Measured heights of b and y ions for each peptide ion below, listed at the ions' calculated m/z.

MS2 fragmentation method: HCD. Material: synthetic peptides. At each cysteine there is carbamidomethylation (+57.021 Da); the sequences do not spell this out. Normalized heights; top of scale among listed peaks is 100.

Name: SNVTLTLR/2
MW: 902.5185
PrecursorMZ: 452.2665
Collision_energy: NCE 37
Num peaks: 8
175.12 31 y1
202.08 100 b2
288.20 7 y2
301.15 4 b3
389.25 24 y3
502.33 49 y4
603.38 76 y5
702.45 27 y6

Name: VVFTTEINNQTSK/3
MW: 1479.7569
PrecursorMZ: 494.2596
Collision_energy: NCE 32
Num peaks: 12
147.11 48 y1
199.14 100 b2
234.14 19 y2
335.19 15 y3
346.21 15 b3
447.26 9 b4
577.29 18 y5
677.35 15 b6
691.34 46 y6
804.42 14 y7
933.46 6 y8
1034.51 11 y9

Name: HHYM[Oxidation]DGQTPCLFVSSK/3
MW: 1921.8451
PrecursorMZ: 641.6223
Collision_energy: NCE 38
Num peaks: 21
147.11 26 y1
234.14 30 y2
275.13 100 b2
293.12 16 b4^2
321.18 63 y3
350.63 40 b5^2
379.14 32 b6^2
420.25 37 y4
438.19 28 b3
443.17 9 b7^2
469.24 38 y8^2
567.31 42 y5
585.22 19 b4
680.40 34 y6
700.25 12 b5
757.27 24 b6
840.43 39 y7
885.33 24 b7
937.48 65 y8
986.38 3 b8
1038.53 9 y9

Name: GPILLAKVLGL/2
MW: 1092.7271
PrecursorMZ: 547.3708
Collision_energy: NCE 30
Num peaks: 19
132.10 22 y1
155.08 100 b2
189.12 40 y2
268.17 92 b3
302.21 8 y3
381.25 37 b4
401.28 4 y4
494.33 15 b5
518.86 4 y10^2
529.37 22 y5
565.37 8 b6
600.41 59 y6
693.47 4 b7
713.49 56 y7
792.53 17 b8
826.58 46 y8
905.62 13 b9
939.66 8 y9
962.64 4 b10

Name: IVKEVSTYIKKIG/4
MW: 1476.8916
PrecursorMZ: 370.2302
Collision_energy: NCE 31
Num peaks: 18
189.12 24 y2
213.16 10 b2
279.70 26 y5^2
317.22 73 y3
361.23 42 y6^2
411.76 29 y7^2
422.59 72 y11^3
445.31 100 y4
455.27 72 y8^2
455.61 43 y12^3
470.30 11 b4
504.81 39 y9^2
558.40 61 y5
569.33 84 y10^2
633.38 55 y11^2
721.46 42 y6
822.51 18 y7
909.54 35 y8

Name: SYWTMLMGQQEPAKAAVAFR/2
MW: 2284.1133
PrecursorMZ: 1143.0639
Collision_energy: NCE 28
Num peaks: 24
175.12 23 y1
322.19 11 y2
393.22 31 y3
437.18 6 b3
492.29 9 y4
538.23 29 b4
563.33 17 y5
634.37 26 y6
669.27 9 b5
686.87 17 y13^2
752.39 23 y14^2
782.35 49 b6
808.93 26 y15^2
874.45 37 y16^2
913.39 11 b7
924.98 37 y17^2
930.55 97 y9
1018.02 43 y18^2
1059.59 49 y10
1187.65 43 y11
1315.71 20 y12
1372.73 100 y13
1503.77 51 y14
1616.86 20 y15

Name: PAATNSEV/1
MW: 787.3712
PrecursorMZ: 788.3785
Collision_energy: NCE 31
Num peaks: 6
169.10 52 b2
240.13 100 b3
341.18 39 b4
455.22 19 b5
542.26 16 b6
671.30 34 b7